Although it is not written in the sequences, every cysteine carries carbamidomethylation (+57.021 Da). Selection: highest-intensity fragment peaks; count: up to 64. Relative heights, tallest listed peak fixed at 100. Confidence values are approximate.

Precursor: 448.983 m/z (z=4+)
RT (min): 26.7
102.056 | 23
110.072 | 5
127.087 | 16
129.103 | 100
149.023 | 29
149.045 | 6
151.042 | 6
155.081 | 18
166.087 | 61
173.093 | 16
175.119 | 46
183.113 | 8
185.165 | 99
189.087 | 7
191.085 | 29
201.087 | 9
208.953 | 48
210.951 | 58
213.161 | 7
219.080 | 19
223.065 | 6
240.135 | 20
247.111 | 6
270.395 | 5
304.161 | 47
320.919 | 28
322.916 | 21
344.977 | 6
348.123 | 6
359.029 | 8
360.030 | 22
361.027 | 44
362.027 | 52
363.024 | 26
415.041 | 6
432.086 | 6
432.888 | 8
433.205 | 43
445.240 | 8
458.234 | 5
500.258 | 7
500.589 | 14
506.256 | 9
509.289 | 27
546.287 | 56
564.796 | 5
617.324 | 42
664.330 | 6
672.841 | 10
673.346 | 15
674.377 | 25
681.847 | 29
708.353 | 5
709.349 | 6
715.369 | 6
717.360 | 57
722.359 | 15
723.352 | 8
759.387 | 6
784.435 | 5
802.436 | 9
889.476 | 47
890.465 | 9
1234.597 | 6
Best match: LVM[Oxidation]AESEKSQKLEER, 99%
Mods: oxidation on M3
Monoisotopic mass: 1791.9037 Da
Organism: Homo sapiens
Order not fixed by the main ion series: L1-V2, S6-E7
Annotated peaks: y1 = 175.119, y2 = 304.161, y3 = 433.205, y4 = 546.287, y5 = 674.377, y6 = 802.436, y7 = 889.476, y7++ = 445.240, y8++ = 509.289, y10++ = 617.324, y11++ = 681.847, y12++ = 717.360, b2 = 213.161, y6-H2O = 784.435, y9-H2O++ = 564.796, y11-H2O++ = 672.841, y11-NH3++ = 673.346, y12-H2O++ = 708.353, a2 = 185.165, int AE-CO = 173.093, int M[Oxidation]A-CO = 191.085, int AE = 201.087, int M[Oxidation]A = 219.080, int VM[Oxidation] = 247.111, int M[Oxidation]AE = 348.123, imm E = 102.056

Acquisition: Sample origin: Homo sapiens. Sample conditions: material: peripheral blood mononuclear cells; treatment: untreated control; extract: nuclear proteins; method: Q Exactive LC-MS/MS. enzyme=trypsin. The fragmentation method was HCD.